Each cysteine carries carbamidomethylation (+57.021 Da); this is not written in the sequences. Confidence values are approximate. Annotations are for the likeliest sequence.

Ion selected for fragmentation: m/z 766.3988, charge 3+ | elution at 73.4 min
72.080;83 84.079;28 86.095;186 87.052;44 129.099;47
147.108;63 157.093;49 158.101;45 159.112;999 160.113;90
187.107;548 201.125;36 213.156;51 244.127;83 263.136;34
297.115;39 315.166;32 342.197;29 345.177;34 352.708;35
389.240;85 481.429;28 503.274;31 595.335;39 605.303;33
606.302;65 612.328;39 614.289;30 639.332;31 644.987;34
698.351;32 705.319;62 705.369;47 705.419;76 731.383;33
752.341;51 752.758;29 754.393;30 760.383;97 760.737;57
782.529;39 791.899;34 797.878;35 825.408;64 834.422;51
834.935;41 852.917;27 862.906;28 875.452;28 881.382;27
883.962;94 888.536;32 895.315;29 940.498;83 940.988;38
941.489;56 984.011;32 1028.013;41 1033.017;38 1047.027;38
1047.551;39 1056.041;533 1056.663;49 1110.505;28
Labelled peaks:
| m/z | ion |
|---|---|
| 389.240 | y3 +LEK |
| 352.708 | y6++ +TTL |
| 888.536 | y8 +LA |
| 705.369 | y12++ |
| 834.422 | y14++ +EE |
| 883.962 | y15++ +V |
| 940.498 | y16++ +L |
| 984.011 | y17++ +S |
| 1056.041 | y19++ +GS |
| 187.107 | b2 +SV |
| 244.127 | b3 +G |
| 705.319 | b13++ |
| 825.408 | y14-H2O++ |
| 875.452 | y15-NH3++ |
| 1047.027 | y19-H2O++ |
| 612.328 | b7-H2O |
| 159.112 | a2 |
| 760.383 | precursor-H2O+++ |
| 345.177 | int(GSSL) |
| 72.080 | immonium V |
| 86.095 | immonium L/I |
Peptide: SVGSSLVEEDKYDLATTLLEK
ID confidence: 0.99
Modified residues: none | Elemental formula: C100H165N23O38 | Error: +2.6 ppm | Intensity explained: 65% | Backbone bonds with an ion: 10 of 20 | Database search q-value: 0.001 | From protein: Phosphoglycerate kinase (L484_003013, W9QWX1) | Residues: 237-257 | Specificity: one end was not made by the enzyme | Order not fixed by the main ion series: S1-V2, D10-D13, L14-A15, T16-L18, L19-K21

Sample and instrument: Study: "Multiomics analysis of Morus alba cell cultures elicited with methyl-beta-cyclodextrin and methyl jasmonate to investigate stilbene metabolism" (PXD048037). The sample originates from Morus alba. The sample: material: suspension culture cells; extract: total protein, phenol extraction, tryptic digest. For digestion, trypsin was used. Acquired on 6550 iFunnel Q-TOF LC/MS with CID.